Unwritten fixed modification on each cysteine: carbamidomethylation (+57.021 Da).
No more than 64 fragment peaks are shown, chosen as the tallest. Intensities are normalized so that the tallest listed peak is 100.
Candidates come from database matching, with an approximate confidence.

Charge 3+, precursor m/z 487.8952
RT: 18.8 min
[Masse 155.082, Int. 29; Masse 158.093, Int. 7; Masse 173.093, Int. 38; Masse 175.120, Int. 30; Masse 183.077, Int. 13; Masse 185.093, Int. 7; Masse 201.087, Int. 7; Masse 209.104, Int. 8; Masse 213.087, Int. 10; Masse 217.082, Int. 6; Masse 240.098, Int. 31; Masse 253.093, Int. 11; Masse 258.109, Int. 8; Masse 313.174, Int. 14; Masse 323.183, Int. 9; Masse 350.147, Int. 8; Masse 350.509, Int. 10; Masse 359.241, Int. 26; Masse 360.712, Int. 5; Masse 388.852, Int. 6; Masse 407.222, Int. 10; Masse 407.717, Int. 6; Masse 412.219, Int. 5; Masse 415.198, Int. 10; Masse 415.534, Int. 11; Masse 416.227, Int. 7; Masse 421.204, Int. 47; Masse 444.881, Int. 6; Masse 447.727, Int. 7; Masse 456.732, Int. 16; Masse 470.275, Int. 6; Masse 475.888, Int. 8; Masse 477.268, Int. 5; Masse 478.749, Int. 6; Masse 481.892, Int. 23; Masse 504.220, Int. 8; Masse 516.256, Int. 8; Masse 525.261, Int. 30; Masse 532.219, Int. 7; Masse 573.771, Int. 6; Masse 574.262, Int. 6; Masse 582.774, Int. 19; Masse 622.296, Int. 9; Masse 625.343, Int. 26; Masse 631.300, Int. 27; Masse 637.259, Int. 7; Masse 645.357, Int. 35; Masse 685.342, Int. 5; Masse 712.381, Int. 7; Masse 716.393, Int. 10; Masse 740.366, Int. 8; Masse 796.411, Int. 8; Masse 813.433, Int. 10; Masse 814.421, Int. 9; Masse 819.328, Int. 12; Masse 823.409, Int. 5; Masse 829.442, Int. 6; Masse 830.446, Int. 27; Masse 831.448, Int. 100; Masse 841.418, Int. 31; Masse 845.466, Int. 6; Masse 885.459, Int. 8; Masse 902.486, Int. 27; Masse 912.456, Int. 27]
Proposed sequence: EAPDHATDHEALR
Reliability: 99%
Alternative assignments: none close
PTMs: none; Monoisotopic mass: 1460.6644 Da; Precursor error: -0.4 ppm; Matched intensity: 55%; Backbone bonds with an ion: 10 of 12; Protein: Peptidase M20 dimerisation domain-containing protein (CHLRE_12g508500v5, A8IKB4); Protein positions: 67-79; Neutral mass: 1460.664 Da
Labelled peaks: 175.120 (y1+) | 359.241 (y3+) | 625.343 (y5+) | 313.174 (y5++) | 740.366 (y6+) | 841.418 (y7+) | 912.456 (y8+) | 456.732 (y8++) | 525.261 (y9++) | 582.774 (y10++) | 388.852 (y10+++) | 631.300 (y11++) | 421.204 (y11+++) | 444.881 (y12+++) | 201.087 (b2+) | 158.093 (y1-NH3+) | 470.275 (y4-H2O+) | 823.409 (y7-H2O+) | 447.727 (y8-H2O++) | 516.256 (y9-H2O++) | 573.771 (y10-H2O++) | 574.262 (y10-NH3++) | 622.296 (y11-H2O++) | 183.077 (b2-H2O+) | 532.219 (b5-H2O+) | 819.328 (b8-H2O+) | 173.093 (a2+) | 481.892 (parent-H2O+++) | 185.093 (int PD-CO) | 209.104 (int HA) | 213.087 (int PD) | 217.082 (int TD) | 253.093 (int DH) | 350.147 (int PDH) | 637.259 (int PDHATD)

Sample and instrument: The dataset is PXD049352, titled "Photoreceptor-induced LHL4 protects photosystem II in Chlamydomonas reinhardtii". Sample organism: Chlamydomonas reinhardtii. Cleavage enzyme: trypsin. The measurements were made on Orbitrap Exploris 480.